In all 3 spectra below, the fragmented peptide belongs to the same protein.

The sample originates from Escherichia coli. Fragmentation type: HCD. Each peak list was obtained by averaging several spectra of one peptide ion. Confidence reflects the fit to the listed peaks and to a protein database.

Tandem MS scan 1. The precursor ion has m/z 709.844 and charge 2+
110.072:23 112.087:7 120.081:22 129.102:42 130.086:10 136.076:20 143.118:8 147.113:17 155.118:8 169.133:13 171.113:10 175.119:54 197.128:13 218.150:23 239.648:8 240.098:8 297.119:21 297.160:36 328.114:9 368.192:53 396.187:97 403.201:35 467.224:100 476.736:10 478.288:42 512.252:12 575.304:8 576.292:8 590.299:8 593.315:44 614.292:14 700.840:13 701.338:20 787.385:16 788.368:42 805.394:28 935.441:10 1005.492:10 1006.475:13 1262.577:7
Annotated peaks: 175.119: y1 +R, 478.288: y3 +FR, 593.315: y4 +D, 805.394: y6 +PN[+0.9840], 403.201: y6^2, 476.736: y7^2 +F, 512.252: y8^2 +A, 590.299: y10^2 +GV, 240.098: b2 +Q[-17.0265]Q, 297.119: b3 +G, 396.187: b4 +V, 467.224: b5 +A, 614.292: b6 +F, 575.304: y4-18, 576.292: y4-17, 787.385: y6-18, 788.368: y6-17, 935.441: y7-17, 1005.492: y8-18, 1006.475: y8-17, 368.192: a4, 700.840: parent-18^2, 143.118: internal VA-28, 171.113: internal VA, 328.114: internal PN[+0.9840]D, 112.087: imm. R-17, 120.081: imm. F, 701.338: parent-18^2 isotope
Assignment: Q[-17.0265]QGVAFPN[+0.9840]DFRR
Reliability: 99%
Lower-ranked matches: none close

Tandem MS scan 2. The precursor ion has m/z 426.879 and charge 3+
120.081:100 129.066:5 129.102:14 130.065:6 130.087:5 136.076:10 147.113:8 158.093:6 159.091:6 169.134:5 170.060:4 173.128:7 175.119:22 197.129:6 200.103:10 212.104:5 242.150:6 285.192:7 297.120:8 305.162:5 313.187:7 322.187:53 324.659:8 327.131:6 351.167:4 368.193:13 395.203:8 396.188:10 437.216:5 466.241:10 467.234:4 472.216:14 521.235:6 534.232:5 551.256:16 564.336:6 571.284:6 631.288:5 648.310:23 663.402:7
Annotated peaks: 175.119: y1 +R, 322.187: y2 +F, 437.216: y3 +D, 551.256: y4 +N, 648.310: y5 +P, 324.659: y5^2, 158.093: y1-17, 305.162: y2-17, 534.232: y4-17, 631.288: y5-17, 297.120: b3-17, 395.203: b4-18, 396.188: b4-17, 466.241: b5-18, 212.104: internal PN, 327.131: internal PND, 120.081: imm. F
Assignment: QQGVAFPNDFR
Reliability: 99%
Lower-ranked matches: none close

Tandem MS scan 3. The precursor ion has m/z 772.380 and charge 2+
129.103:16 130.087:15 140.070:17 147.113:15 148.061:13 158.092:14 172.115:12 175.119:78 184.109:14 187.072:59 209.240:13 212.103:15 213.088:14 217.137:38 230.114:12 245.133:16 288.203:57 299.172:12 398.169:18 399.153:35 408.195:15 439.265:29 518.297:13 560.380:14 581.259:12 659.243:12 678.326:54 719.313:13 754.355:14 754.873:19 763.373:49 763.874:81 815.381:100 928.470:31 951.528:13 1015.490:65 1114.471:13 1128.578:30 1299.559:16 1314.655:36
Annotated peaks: 175.119: y1 +R, 288.203: y2 +L, 518.297: y4 +TE, 678.326: y5 +C[+57.0215], 815.381: y6 +H, 408.195: y6^2, 928.470: y7 +I, 1015.490: y8 +S, 1128.578: y9 +L, 1314.655: y11 +GE, 230.114: b2 +QT, 158.092: y1-17, 212.103: b2-18, 213.088: b2-17, 398.169: b4-18, 399.153: b4-17, 763.373: parent-18^2, 763.874: parent-17^2, 187.072: internal GE
Assignment: QTGELSIHC[+57.0215]TELR
Reliability: 99%
Lower-ranked matches: none close

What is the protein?
Lysine--tRNA ligase, heat inducible (lysU, P0A8N5).

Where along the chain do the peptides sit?
QQGVAFPNDFR (31-41), QQGVAFPNDFRR (31-42), QTGELSIHCTELR (132-144).

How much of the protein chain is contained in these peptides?
Of 505 residues, they cover 25 (5%).